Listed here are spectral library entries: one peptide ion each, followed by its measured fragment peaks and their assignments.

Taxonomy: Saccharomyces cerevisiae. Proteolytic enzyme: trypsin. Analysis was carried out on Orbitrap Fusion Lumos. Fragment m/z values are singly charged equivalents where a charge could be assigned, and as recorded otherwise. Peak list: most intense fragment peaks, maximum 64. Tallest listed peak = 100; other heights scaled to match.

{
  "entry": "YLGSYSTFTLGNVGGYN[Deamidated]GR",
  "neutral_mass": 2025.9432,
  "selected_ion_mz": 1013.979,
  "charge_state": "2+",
  "Mz": [215.11, 223.11, 232.14, 240.13, 249.16, 251.10, 258.14, 277.16, 290.11, 301.16, 308.12, 329.16, 330.14, 334.14, 334.18, 347.17, 367.20, 375.20, 376.19, 393.21, 395.20, 396.16, 403.20, 421.21, 460.18, 471.19, 472.22, 510.23, 521.24, 538.27, 539.25, 556.28, 566.26, 567.25, 573.27, 607.25, 624.27, 723.34, 754.34, 820.36, 837.39, 839.40, 877.38, 894.41, 901.42, 1002.46, 1007.49, 1064.52, 1090.53, 1091.52, 1108.54, 1115.54, 1237.59, 1255.61, 1312.63, 1356.66, 1407.67, 1425.68, 1443.69, 1606.75, 1675.78, 1693.79, 1732.80, 1750.81],
  "i": [2.4, 2.7, 100.0, 3.3, 41.0, 5.4, 4.1, 22.8, 11.4, 4.6, 5.0, 4.3, 3.9, 3.2, 10.2, 24.7, 4.7, 3.4, 4.7, 6.3, 3.7, 2.4, 12.9, 6.6, 2.8, 2.9, 3.0, 4.6, 2.8, 5.5, 4.3, 4.7, 2.6, 9.4, 3.3, 4.7, 38.4, 16.9, 2.9, 3.3, 18.8, 2.8, 3.2, 97.9, 2.7, 5.2, 46.6, 2.6, 2.9, 3.3, 84.3, 2.5, 7.5, 71.6, 2.5, 52.7, 10.7, 5.5, 88.2, 31.2, 2.5, 7.4, 3.1, 33.5],
  "assignment": ["y2-NH3+", "int(SY-CO)", "y2+", "int(LGS-H2O)", "a2+", "int(SY)", "int(LGS)", "b2+", "int(GSY-H2O)", "", "int(GSY)", "y3-H2O+", "y3-NH3+", "", "b3+", "y3+", "", "", "", "a4+", "", "", "b4-H2O+", "b4+", "", "", "", "y4+", "", "", "", "", "b5-H2O+", "y5+", "", "y6-NH3+", "y6+", "y7+", "b7-H2O+", "y8-NH3+", "y8+", "", "y9-NH3+", "y9+", "b8-H2O+", "b9-H2O+", "y10+", "", "y11-H2O+", "y11-NH3+", "y11+", "b10-H2O+", "y12-H2O+", "y12+", "", "y13+", "", "y14-H2O+", "y14+", "y15+", "y16-H2O+", "y16+", "y17-H2O+", "y17+"]
}
Reliability: 99%